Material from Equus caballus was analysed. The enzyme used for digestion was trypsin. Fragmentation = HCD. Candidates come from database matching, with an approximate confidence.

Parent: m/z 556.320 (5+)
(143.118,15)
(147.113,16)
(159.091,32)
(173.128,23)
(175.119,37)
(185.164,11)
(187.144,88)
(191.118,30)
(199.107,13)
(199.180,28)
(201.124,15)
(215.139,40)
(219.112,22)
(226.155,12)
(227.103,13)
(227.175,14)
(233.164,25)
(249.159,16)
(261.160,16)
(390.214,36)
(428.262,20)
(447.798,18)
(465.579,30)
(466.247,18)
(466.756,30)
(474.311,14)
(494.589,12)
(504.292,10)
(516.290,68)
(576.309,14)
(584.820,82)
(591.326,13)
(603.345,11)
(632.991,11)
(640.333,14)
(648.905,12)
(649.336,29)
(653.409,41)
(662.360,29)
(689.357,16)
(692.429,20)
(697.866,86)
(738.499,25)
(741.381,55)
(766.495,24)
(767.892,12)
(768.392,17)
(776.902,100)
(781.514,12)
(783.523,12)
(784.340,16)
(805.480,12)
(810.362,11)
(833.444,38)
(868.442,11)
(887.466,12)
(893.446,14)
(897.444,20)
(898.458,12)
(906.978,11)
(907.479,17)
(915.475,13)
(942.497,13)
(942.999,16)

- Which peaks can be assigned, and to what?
  173.128: a2
175.119: y1
191.118: int(AF-CO)
199.107: int(PE-CO)
201.124: b2
219.112: int(AF)
226.155: int(PK)
227.103: int(PE)
233.164: int(FL-CO)
261.160: int(FL)
390.214: y10+++
428.262: b4
447.798: b8++
465.579: y12+++
466.756: y8++
474.311: b9-H2O++
494.589: y13+++
516.290: y9++
576.309: y10-NH3++
584.820: y10++
640.333: y11-H2O++
648.905: b12++
649.336: y11++
653.409: b6
662.360: y6
689.357: y12-NH3++
692.429: b13++
697.866: y12++
738.499: a7
741.381: y13++
766.495: b7
767.892: y14-H2O++
768.392: y14-NH3++
776.902: y14++
805.480: b15++
833.444: y15++
898.458: y16-NH3++
906.978: y16++
907.479: y16++ isotope
915.475: y8-NH3
942.497: y17++
942.999: y17++ isotope

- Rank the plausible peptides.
  #1 LSARPKLKAFLASPEHVNRPVFGSR (prob. 99%)

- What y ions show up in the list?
  y1, y6, y8, y9, y10, y11, y12, y13, y14, y15, y16 and y17.

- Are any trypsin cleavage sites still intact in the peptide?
  2 in total, after K6 and K8.

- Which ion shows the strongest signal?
  At m/z 776.902: y14++, corresponding to the last 14 residues (ASPEHVNRPVFGSR), charge 2+.

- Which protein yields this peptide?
  Glutathione S-transferase (LOC100053249, A0A9L0TQI2), residues 184 to 208.